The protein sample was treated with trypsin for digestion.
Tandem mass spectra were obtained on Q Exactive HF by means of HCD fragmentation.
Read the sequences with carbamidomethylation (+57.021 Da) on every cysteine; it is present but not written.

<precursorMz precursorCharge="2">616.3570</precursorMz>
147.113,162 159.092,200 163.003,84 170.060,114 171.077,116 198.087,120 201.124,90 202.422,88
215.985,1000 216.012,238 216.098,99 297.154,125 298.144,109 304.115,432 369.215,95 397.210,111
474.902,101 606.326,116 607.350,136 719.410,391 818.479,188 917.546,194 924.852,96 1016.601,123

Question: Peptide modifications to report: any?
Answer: Negative.

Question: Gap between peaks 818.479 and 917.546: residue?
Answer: For a gap of 99.067, the match is valine (V), with residue mass 99.068.

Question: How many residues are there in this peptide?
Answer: The peptide has 12 residues.

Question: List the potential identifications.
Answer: QSVVVLMGSLAK - confident, 99%

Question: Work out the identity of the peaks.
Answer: y1 147.11, b2-H2O 198.09, y2-NH3 201.12, b2 216.10, b3-H2O 297.15, b4-NH3 397.21, y6 606.33, precursor-H2O²⁺ 607.35, y7 719.41, y8 818.48, y9 917.55

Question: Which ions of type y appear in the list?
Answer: y1, y6, y7, y8 and y9.

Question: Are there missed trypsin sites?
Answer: Zero.

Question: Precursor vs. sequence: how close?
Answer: A theoretical m/z of 616.3576 puts the error at -0.9 ppm.